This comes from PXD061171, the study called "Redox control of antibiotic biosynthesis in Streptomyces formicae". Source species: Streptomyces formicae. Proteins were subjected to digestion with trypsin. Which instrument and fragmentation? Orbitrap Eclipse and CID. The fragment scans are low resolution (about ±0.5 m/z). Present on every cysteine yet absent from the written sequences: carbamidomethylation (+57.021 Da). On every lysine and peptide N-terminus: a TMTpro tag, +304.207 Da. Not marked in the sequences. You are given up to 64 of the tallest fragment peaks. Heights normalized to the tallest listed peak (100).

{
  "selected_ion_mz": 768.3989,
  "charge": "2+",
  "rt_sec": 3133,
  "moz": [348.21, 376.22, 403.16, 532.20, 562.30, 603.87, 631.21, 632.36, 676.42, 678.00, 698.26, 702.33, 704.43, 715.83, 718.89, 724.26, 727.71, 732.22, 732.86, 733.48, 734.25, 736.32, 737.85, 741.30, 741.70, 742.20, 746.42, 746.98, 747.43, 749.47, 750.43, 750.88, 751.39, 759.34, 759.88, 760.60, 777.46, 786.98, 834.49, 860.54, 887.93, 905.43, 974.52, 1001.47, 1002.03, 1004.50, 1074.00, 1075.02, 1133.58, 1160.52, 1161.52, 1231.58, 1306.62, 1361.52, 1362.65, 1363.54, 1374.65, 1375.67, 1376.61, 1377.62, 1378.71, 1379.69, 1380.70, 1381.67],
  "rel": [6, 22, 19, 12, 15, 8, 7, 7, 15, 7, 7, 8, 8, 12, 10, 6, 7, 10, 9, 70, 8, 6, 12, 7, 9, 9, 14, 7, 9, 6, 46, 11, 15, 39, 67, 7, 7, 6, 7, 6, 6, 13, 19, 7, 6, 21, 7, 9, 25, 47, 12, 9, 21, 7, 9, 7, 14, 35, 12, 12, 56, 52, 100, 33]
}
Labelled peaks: 348.21 (a1); 376.22 (b1); 403.16 (y3); 532.20 (y4); 562.30 (b2); 631.21 (y5); 676.42 (b3); 702.33 (y6); 741.30 (y7-H2O); 749.47 (a4); 777.46 (b4); 834.49 (b5); 860.54 (y8); 905.43 (b6); 974.52 (y9); 1004.50 (b7); 1133.58 (b8); 1160.52 (y10); 1161.52 (y10 iso1); 1361.52 (b10)
Leading candidate: AWNTGAVENNR
Assignment confidence: secure
Theoretical neutral mass: 1534.7813 Da | Precursor mass error: +1.3 ppm | Share of listed intensity explained: 25% | Bonds covered: 9 of 10 | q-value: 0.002 | Taxon: Streptomyces formicae | Observed mass: 1534.783 Da